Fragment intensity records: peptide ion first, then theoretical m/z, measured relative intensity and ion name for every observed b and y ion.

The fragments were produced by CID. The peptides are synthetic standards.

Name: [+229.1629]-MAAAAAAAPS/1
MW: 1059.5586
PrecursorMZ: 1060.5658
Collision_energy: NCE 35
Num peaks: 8
432.248 10 b(2)
503.285 20 b(3)
574.322 50 b(4)
645.359 100 b(5)
716.396 160 b(6)
787.433 380 b(7)
858.471 999 b(8)
955.523 20 b(9)

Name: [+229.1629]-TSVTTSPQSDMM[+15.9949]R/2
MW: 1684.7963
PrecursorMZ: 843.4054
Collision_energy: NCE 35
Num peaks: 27
322.154 21 y(2)
331.218 125 b(1)
418.250 166 b(2)
440.686 10 y(7) 2+
453.195 437 y(3)
517.318 354 b(3)
534.726 10 y(9) 2+
568.222 42 y(4)
585.250 21 y(10) 2+
618.366 219 b(4)
634.784 31 y(11) 2+
655.254 62 y(5)
719.414 281 b(5)
783.312 83 y(6)
806.446 583 b(6)
880.365 333 y(7)
903.498 125 b(7)
967.397 219 y(8)
1031.557 125 b(8)
1068.445 177 y(9)
1118.589 94 b(9)
1169.493 427 y(10)
1233.616 999 b(10)
1268.561 73 y(11)
1355.593 114 y(12)
1364.656 73 b(11)
1511.692 114 b(12)

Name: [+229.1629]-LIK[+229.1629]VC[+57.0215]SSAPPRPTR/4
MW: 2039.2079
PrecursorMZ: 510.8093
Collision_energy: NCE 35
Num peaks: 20
175.119 133 y(1)
343.254 133 b(1)
362.217 266 y(6) 2+
373.219 200 y(3)
397.735 133 y(7) 2+
407.302 533 b(3) 2+
456.338 533 b(2)
484.767 200 y(9) 2+
529.320 266 y(4)
536.851 200 b(5) 2+
556.673 200 b(11) 3+
564.783 200 y(10) 2+
566.661 333 y(13) 3+
580.367 133 b(6) 2+
614.317 599 y(11) 2+
622.706 733 b(13) 3+
623.883 733 b(7) 2+
659.402 999 b(8) 2+
707.928 133 b(9) 2+
723.426 67 y(6)

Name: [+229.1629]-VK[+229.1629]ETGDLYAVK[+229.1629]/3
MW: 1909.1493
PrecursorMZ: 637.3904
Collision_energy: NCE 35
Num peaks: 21
329.239 10 b(1)
343.752 20 b(2) 2+
376.276 140 y(1)
408.273 80 b(3) 2+
458.797 50 b(4) 2+
475.344 150 y(2)
487.308 10 b(5) 2+
544.821 999 b(6) 2+
546.381 160 y(3)
601.363 240 b(7) 2+
612.837 30 y(9) 2+
682.895 250 b(8) 2+
709.445 110 y(4)
718.414 260 b(9) 2+
767.948 110 b(10) 2+
791.466 60 y(10) 2+
815.539 20 b(3)
822.529 220 y(5)
994.577 20 y(7)
1095.625 10 y(8)
1201.719 10 b(7)

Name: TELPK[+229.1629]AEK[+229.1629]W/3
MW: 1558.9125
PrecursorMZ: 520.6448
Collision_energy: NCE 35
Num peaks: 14
205.097 36 y(1)
231.098 285 b(2)
344.182 190 b(3)
399.750 71 b(5) 2+
435.268 83 b(6) 2+
441.234 24 b(4)
499.790 297 b(7) 2+
560.350 48 y(5) 2+
562.355 167 y(2)
608.876 999 y(6) 2+
665.418 381 y(7) 2+
678.419 250 b(8) 2+
691.398 83 y(3)
762.435 48 y(4)

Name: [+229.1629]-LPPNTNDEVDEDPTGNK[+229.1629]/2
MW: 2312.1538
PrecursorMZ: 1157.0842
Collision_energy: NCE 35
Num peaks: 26
343.254 40 b(1)
376.276 30 y(1)
490.319 10 y(2)
547.340 40 y(3)
648.388 20 y(4)
651.403 10 b(4)
745.441 819 y(5)
860.468 60 y(6)
866.493 20 b(6)
937.434 20 y(15) 2+
981.520 110 b(7)
985.961 999 y(16) 2+
989.510 170 y(7)
1104.537 60 y(8)
1110.563 30 b(8)
1203.605 30 y(9)
1209.631 50 b(9)
1324.658 130 b(10)
1332.648 90 y(10)
1447.675 20 y(11)
1453.701 40 b(11)
1561.718 10 y(12)
1568.728 450 b(12)
1662.766 10 y(13)
1937.893 10 b(16)
1970.914 100 y(16)

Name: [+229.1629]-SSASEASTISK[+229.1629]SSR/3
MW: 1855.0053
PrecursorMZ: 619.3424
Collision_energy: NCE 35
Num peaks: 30
175.119 10 y(1)
262.151 20 y(2)
317.202 50 b(1)
349.183 40 y(3)
353.724 20 y(4) 2+
397.240 60 y(5) 2+
404.234 40 b(2)
453.782 80 y(6) 2+
475.271 80 b(3)
504.306 100 y(7) 2+
547.822 100 y(8) 2+
562.303 80 b(4)
583.341 999 y(9) 2+
647.862 40 y(10) 2+
691.346 410 b(5)
706.441 60 y(4)
726.896 80 y(12) 2+
754.422 150 b(11) 2+
762.383 110 b(6)
770.412 190 y(13) 2+
793.473 120 y(5)
797.938 50 b(12) 2+
841.454 370 b(13) 2+
849.415 310 b(7)
906.557 40 y(6)
950.463 60 b(8)
1007.605 30 y(7)
1063.547 30 b(9)
1094.637 40 y(8)
1165.674 10 y(9)

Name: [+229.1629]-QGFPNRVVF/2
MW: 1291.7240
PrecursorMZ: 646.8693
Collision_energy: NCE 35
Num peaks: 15
265.155 20 y(2)
358.229 130 b(1)
415.250 80 b(2)
465.261 569 b(6) 2+
514.796 290 b(7) 2+
520.324 30 y(4)
562.319 450 b(3)
564.330 999 b(8) 2+
634.367 10 y(5)
731.420 200 y(6)
773.414 50 b(5)
878.488 50 y(7)
935.510 270 y(8)
1028.584 20 b(7)
1127.652 10 b(8)

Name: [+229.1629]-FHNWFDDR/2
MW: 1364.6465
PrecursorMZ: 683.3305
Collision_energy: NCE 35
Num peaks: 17
290.146 460 y(2)
377.239 100 b(1)
405.173 10 y(3)
407.714 20 b(4) 2+
481.248 20 b(5) 2+
514.298 60 b(2)
538.761 30 b(6) 2+
552.241 20 y(4)
596.275 60 b(7) 2+
628.340 80 b(3)
738.321 30 y(5)
814.420 70 b(4)
852.363 60 y(6)
961.488 50 b(5)
989.422 170 y(7)
1076.515 999 b(6)
1191.542 340 b(7)